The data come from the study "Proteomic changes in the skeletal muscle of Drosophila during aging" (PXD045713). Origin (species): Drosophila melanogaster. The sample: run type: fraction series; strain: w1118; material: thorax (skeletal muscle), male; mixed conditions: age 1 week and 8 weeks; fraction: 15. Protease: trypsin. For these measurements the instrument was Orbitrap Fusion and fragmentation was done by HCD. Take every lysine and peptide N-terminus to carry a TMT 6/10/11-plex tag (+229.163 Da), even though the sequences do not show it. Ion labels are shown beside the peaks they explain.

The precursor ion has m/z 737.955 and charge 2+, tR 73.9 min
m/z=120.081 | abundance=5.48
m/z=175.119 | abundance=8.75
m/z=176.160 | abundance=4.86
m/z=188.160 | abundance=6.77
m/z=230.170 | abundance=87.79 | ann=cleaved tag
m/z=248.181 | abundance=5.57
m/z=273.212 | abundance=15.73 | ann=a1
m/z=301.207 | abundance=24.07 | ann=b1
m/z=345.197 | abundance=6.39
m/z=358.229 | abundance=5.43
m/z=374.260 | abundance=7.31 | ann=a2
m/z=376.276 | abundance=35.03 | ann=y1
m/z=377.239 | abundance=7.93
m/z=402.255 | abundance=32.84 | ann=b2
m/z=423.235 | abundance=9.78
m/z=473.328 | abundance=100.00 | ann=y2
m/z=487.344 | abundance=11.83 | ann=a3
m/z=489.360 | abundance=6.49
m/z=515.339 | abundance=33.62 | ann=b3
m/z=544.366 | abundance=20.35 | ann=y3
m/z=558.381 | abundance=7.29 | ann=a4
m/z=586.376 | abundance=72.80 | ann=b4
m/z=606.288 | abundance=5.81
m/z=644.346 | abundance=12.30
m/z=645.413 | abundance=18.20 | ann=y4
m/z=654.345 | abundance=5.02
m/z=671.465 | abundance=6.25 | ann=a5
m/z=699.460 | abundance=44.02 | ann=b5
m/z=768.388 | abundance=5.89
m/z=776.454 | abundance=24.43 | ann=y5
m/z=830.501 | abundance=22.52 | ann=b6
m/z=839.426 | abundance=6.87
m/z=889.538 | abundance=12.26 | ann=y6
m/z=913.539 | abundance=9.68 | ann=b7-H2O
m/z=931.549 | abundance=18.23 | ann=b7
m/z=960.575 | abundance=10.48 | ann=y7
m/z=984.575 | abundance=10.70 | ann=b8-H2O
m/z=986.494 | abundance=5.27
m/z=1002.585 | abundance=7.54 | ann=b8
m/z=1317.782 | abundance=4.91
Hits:
- ATLAIMTAPK, 99%
Mods: only the fixed ones; Matched intensity: 85%; Organism: Drosophila melanogaster; Observed mass: 1473.895 Da; Order not shown by the fragments: none